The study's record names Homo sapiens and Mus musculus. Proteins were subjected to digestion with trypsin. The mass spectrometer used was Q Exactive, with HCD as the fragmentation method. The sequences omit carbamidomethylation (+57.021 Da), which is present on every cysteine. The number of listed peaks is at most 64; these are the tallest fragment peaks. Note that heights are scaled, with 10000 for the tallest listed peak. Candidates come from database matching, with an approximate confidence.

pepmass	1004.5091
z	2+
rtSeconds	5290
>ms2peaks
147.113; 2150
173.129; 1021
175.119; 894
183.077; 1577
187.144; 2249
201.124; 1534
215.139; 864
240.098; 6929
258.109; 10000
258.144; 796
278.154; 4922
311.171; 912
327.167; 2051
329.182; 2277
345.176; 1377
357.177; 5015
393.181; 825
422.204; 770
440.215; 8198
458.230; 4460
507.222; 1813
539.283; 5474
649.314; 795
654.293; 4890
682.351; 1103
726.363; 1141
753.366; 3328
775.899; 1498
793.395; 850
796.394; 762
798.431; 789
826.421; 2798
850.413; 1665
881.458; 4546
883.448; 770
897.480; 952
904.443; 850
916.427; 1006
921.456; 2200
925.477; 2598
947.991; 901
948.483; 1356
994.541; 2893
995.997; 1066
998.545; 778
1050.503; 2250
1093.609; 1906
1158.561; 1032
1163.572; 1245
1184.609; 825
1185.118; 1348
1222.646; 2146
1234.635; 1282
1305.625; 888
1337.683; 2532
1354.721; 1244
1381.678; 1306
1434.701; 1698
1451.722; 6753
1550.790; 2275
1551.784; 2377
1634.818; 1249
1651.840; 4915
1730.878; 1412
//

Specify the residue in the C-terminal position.
K = lysine.

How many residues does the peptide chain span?
It has 18 residues.

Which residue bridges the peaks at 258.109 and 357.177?
The gap amounts to 99.068; the matching residue is valine (V) at residue mass 99.068.

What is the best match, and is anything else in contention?
(ac)-ASGVTVNDEVIKVFNDMK
Probability: 99%

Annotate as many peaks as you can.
{"147.113": "y1", "173.129": "int VT-CO", "183.077": "b2-H2O", "201.124": "int VT", "240.098": "b3-H2O", "258.109": "b3", "258.144": "int GVT", "278.154": "y2", "329.182": "a4", "345.176": "int SGVT", "357.177": "b4", "393.181": "y3", "440.215": "b5-H2O", "458.230": "b5", "507.222": "y4", "539.283": "b6-H2O", "654.293": "y5", "726.363": "y12^2", "753.366": "y6", "775.899": "y13^2", "826.421": "y14^2", "881.458": "y7", "947.991": "y17^2", "994.541": "y8", "995.997": "parent-NH3^2", "1093.609": "y9", "1222.646": "y10", "1337.683": "y11", "1354.721": "b13", "1434.701": "y12-NH3", "1451.722": "y12", "1550.790": "y13", "1551.784": "y13 13C", "1634.818": "y14-NH3", "1651.840": "y14", "1730.878": "b16"}

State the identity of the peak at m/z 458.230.
Peak m/z 458.230 -> b5: the first 5 residues (ASGVT), charge 1+.

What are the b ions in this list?
b3, b4, b5, b13 and b16.

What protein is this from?
Cofilin-2 (CFL2, Q9Y281, Homo sapiens), residues 2 to 19; it is shared, with other genes numbering 1.